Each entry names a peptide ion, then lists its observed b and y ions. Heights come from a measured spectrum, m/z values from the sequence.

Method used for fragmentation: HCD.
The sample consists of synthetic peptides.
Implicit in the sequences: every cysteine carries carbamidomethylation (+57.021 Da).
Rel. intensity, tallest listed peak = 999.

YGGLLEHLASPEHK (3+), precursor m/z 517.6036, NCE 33
147.113, 362 y(1)
221.092, 269 b(2)
278.114, 145 b(3)
284.172, 242 y(2)
385.695, 53 b(7) 2+
391.198, 33 b(4)
459.743, 226 y(8) 2+
510.267, 262 y(4)
524.265, 119 y(9) 2+
580.807, 186 y(10) 2+
597.299, 232 y(5)
633.324, 44 b(6)
637.349, 95 y(11) 2+
665.859, 288 y(12) 2+
668.336, 293 y(6)
694.370, 999 y(13) 2+
781.420, 235 y(7)
918.479, 135 y(8)
1047.522, 118 y(9)

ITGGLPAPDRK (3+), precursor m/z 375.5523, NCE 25
147.113, 7 y(1)
215.139, 112 b(2)
258.150, 119 y(4) 2+
293.669, 10 y(5) 2+
303.214, 72 y(2)
329.182, 168 b(4)
342.195, 658 y(6) 2+
398.737, 38 y(7) 2+
418.241, 25 y(3)
427.248, 23 y(8) 2+
442.266, 141 b(5)
455.759, 188 y(9) 2+
506.283, 250 y(10) 2+
515.294, 555 y(4)
539.319, 15 b(6)
586.331, 111 y(5)
610.356, 3 b(7)
683.383, 999 y(6)
796.468, 4 y(7)
853.489, 13 y(8)

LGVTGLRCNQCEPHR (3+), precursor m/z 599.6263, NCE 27
171.113, 136 b(2)
175.119, 88 y(1)
270.181, 47 b(3)
371.229, 31 b(4)
409.231, 125 y(3)
428.250, 14 b(5)
538.273, 52 y(4)
550.287, 35 b(10) 2+
628.772, 66 y(9) 2+
630.303, 24 b(11) 2+
685.314, 75 y(10) 2+
698.304, 91 y(5)
713.825, 492 y(11) 2+
764.349, 999 y(12) 2+
813.883, 223 y(13) 2+
842.394, 617 y(14) 2+
971.509, 18 b(9)

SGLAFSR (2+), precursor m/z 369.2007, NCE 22
145.061, 96 b(2)
175.119, 25 y(1)
240.632, 10 y(4) 2+
258.145, 292 b(3)
262.151, 89 y(2)
297.174, 185 y(5) 2+
325.685, 20 y(6) 2+
329.182, 81 b(4)
409.219, 503 y(3)
476.250, 11 b(5)
480.257, 999 y(4)
593.341, 179 y(5)
650.362, 92 y(6)

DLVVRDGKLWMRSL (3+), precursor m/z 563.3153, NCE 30
132.102, 80 y(1)
229.118, 344 b(2)
328.187, 83 b(3)
346.681, 40 y(5) 2+
375.235, 37 y(3)
403.223, 76 y(6) 2+
442.253, 19 b(8) 2+
495.781, 176 y(8) 2+
498.795, 248 b(9) 2+
506.276, 330 y(4)
583.356, 36 b(5)
591.835, 26 b(10) 2+
631.345, 65 y(10) 2+
680.880, 486 y(11) 2+
692.355, 623 y(5)
698.383, 220 b(6)
730.414, 999 y(12) 2+
755.405, 49 b(7)
805.439, 279 y(6)
883.500, 246 b(8)

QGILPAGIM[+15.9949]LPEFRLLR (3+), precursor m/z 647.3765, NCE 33
175.119, 77 y(1)
186.087, 125 b(2)
299.171, 396 b(3)
352.732, 39 y(5) 2+
401.287, 15 y(3)
412.255, 26 b(4)
465.780, 22 y(7) 2+
522.322, 14 y(8) 2+
595.839, 43 y(9) 2+
652.381, 23 y(10) 2+
680.892, 108 y(11) 2+
704.457, 16 y(5)
716.411, 137 y(12) 2+
764.937, 999 y(13) 2+
821.479, 236 y(14) 2+
878.021, 51 y(15) 2+
906.532, 48 y(16) 2+
930.552, 16 y(7)

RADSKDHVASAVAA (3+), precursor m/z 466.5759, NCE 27
161.092, 329 y(2)
260.160, 5 y(3)
343.172, 32 b(3)
405.696, 5 b(7) 2+
455.230, 40 b(8) 2+
490.749, 55 b(9) 2+
534.265, 60 b(10) 2+
558.299, 4 b(5)
569.784, 910 b(11) 2+
619.318, 999 b(12) 2+
654.836, 299 b(13) 2+
673.326, 4 b(6)
810.385, 4 b(7)
909.454, 5 b(8)

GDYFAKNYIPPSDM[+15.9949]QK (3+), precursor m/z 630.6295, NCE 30
147.113, 36 y(1)
275.171, 10 y(2)
336.119, 50 b(3)
361.163, 113 y(6) 2+
409.689, 866 y(7) 2+
422.207, 60 y(3)
480.217, 55 b(8) 2+
483.187, 15 b(4)
554.225, 69 b(5)
624.266, 51 y(5)
682.320, 57 b(6)
721.319, 295 y(6)
796.362, 144 b(7)
818.371, 999 y(7)
959.426, 443 b(8)
1072.510, 115 b(9)

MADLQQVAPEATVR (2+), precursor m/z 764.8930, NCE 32
175.119, 97 y(1)
203.085, 101 b(2)
274.187, 27 y(2)
318.112, 636 b(3)
375.235, 44 y(3)
431.196, 102 b(4)
446.272, 123 y(4)
559.254, 91 b(5)
672.367, 735 y(6)
687.313, 78 b(6)
743.405, 999 y(7)
786.381, 32 b(7)
842.473, 622 y(8)
970.532, 639 y(9)
1098.590, 312 y(10)
1211.674, 31 y(11)
1326.701, 55 y(12)

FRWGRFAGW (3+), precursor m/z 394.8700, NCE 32
205.097, 260 y(1)
262.119, 97 y(2)
304.177, 121 b(2)
352.193, 744 b(5) 2+
425.727, 212 b(6) 2+
461.246, 266 b(7) 2+
489.756, 999 b(8) 2+
490.256, 474 b(3)
518.267, 65 y(8) 2+
547.278, 62 b(4)
693.347, 44 y(6)

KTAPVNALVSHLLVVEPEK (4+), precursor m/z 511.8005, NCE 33
147.113, 505 y(1)
187.108, 387 y(3) 2+
249.158, 78 b(5) 2+
276.155, 64 y(2)
301.187, 256 b(3)
306.179, 48 b(6) 2+
373.208, 999 y(3)
398.240, 535 b(4)
417.243, 80 y(11) 3+
497.308, 356 b(5)
532.311, 261 y(9) 2+
559.819, 73 b(11) 2+
575.827, 281 y(10) 2+
601.319, 362 y(5)
611.351, 425 b(6)
616.362, 185 b(12) 2+
625.361, 326 y(11) 2+
681.903, 306 y(12) 2+
682.388, 606 b(7)
700.388, 261 y(6)
774.443, 87 y(14) 2+
813.472, 462 y(7)
836.493, 57 b(16) 2+
926.556, 320 y(8)
1150.647, 75 y(10)